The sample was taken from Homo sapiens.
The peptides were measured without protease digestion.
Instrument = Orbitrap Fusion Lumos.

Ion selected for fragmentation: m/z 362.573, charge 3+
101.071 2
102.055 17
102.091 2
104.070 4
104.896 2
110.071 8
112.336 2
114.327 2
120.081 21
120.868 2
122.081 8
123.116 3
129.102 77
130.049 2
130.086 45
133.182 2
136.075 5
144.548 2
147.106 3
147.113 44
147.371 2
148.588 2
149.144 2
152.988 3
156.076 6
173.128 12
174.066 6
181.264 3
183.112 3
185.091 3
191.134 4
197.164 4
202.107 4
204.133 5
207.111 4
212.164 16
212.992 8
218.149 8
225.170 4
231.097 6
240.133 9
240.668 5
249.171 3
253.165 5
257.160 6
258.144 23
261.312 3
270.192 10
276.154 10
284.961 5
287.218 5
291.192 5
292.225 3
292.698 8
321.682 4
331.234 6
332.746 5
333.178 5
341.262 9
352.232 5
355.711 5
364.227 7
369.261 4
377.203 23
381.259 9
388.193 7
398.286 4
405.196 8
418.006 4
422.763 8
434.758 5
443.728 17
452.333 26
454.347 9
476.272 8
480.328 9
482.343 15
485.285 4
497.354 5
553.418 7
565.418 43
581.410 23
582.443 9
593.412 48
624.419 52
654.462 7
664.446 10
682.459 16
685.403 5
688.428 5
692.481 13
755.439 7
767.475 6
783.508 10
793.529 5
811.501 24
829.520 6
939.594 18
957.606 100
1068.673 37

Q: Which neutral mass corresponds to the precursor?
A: (m/z − 1.00728) × 3 = 1084.697 Da.

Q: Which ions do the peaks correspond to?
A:
mz,ion
147.113,y1 +K
276.154,y2 +E
377.203,y3 +T
476.272,y4 +V
688.428,y6 +VL
422.763,y7(2+) +R
957.606,y8 +L
398.286,b3 +KLR
497.354,b4 +V
939.594,b8
129.102,y1-H2O
130.086,y1-NH3
258.144,y2-H2O
381.259,b3-NH3
191.134,b3-NH3(2+)
480.328,b4-NH3
240.668,b4-NH3(2+)
593.412,b5-NH3
692.481,b6-NH3
793.529,b7-NH3
369.261,int. LRV
482.343,int. LRVL
102.055,imm. E

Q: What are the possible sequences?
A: KLRVLVTEK, 0.99

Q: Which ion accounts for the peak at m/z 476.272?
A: mz=476.272; ion=y4; description=the last 4 residues (VTEK), charge 1+